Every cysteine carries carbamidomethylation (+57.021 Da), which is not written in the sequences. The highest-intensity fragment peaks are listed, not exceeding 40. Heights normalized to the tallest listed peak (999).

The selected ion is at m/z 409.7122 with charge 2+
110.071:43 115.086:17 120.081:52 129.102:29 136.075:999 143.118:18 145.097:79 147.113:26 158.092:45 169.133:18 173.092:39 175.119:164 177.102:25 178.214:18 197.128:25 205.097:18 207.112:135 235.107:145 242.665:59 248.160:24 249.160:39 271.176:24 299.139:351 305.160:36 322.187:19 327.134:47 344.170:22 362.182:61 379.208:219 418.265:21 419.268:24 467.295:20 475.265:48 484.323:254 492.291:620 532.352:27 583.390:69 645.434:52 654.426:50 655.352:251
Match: not identified
Measured neutral mass: 817.410 Da

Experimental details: The sample analysed here came from Homo sapiens. Sample details: material: retinal pigment epithelium, organelle-enriched fraction; clinical group: no AMD (Minnesota Grading System stage 1). Digestion protease: trypsin. Acquired on Orbitrap Fusion Lumos.